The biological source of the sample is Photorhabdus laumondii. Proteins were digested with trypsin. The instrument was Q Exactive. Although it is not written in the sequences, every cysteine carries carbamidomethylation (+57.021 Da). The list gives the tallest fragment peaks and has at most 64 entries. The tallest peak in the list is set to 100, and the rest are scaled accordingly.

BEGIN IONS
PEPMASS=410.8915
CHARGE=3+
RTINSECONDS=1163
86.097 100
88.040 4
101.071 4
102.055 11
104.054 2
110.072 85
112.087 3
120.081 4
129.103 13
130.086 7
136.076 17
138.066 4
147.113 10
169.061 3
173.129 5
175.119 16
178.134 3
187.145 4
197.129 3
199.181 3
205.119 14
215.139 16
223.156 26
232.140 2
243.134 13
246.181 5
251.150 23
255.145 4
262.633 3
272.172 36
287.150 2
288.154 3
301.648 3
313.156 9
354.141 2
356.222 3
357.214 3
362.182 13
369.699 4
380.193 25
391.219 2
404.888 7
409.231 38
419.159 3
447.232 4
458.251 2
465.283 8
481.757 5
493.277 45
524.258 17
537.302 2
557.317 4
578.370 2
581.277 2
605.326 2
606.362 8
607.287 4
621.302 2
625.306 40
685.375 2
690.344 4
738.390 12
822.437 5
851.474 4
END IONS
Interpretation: HIEIITDHPR
Posterior probability: 0.99
Next best: n/a
PTMs: none
Error: +0.8 ppm
Backbone bonds with an ion: 8 of 9
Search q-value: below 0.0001
Source protein: Bacteriocin immunity protein (GPY51_16200, A0A6L9JM30)
Taxon: Photorhabdus laumondii
Observed mass: 1229.653 Da
Marked peaks: 175.12 y1, 272.17 y2, 409.23 y3, 205.12 y3++, 524.26 y4, 262.63 y4++, 625.31 y5, 313.16 y5++, 738.39 y6, 369.70 y6++, 851.47 y7, 251.15 b2, 380.19 b3, 493.28 b4, 606.36 b5, 822.44 b7, 255.15 y2-NH3, 391.22 y3-H2O, 481.76 y8-H2O++, 362.18 b3-H2O, 223.16 a2, 465.28 a4, 578.37 a5, 404.89 precursor-H2O+++, 187.15 int. IT-CO, 197.13 int. IT-H2O, 215.14 int. IT, 243.13 int. IE, 354.14 int. TDH, 356.22 int. IEI, 86.10 L/I immonium, 88.04 D immonium, 102.06 E immonium, 110.07 H immonium, 112.09 R-NH3 immonium